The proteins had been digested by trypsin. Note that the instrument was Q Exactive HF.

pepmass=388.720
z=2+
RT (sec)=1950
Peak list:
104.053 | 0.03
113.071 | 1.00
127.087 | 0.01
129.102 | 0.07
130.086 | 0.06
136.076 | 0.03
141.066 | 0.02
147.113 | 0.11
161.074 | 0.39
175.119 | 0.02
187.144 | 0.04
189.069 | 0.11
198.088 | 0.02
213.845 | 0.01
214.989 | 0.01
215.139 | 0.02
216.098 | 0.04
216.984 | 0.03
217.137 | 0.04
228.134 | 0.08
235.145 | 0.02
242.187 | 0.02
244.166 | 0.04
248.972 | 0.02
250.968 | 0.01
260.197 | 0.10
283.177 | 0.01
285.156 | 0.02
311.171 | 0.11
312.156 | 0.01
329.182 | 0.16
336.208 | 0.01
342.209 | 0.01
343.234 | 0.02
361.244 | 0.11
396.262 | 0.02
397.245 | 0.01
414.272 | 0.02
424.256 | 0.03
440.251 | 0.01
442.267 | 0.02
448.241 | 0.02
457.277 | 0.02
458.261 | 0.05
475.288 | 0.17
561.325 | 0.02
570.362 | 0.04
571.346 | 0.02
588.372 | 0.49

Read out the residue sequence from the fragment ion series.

The precursor m/z of 388.720 at charge 2+ translates to a neutral mass of 775.425 Da.

We read the y series from the C-terminus, starting from water plus a proton (19.018):
y1 147.113: +128.095 = K
y2 260.197: +113.084 = L/I
y3 361.244: +101.047 = T
y4 475.288: +114.044 = N
y5 588.372: +113.084 = L/I
Subtract the last y ion from the whole peptide (MH+): 188.06 = a gap that may be G + M, or S + T (this step gives no order)

From these steps alone: (188.06 Da)LNTLK. Each L may be isoleucine.

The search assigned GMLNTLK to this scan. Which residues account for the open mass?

Gap 188.06 -> GM (188.062)
The peptide's calculated mass is 775.426 Da.

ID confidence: 99%
Identified fragments: 147.113 = y1+ +K, 260.197 = y2+ +L, 361.244 = y3+ +T, 475.288 = y4+ +N, 588.372 = y5+ +L, 189.069 = b2+ +GM, 129.102 = y1-H2O+, 130.086 = y1-NH3+, 242.187 = y2-H2O+, 343.234 = y3-H2O+, 457.277 = y4-H2O+, 458.261 = y4-NH3+, 570.362 = y5-H2O+, 571.346 = y5-NH3+, 161.074 = a2+, 187.144 = int. TL-CO, 198.088 = int. NT-H2O, 215.139 = int. TL, 216.098 = int. NT, 228.134 = int. LN, 311.171 = int. LNT-H2O, 329.182 = int. LNT, 442.267 = int. LNTL, 104.053 = Imm-M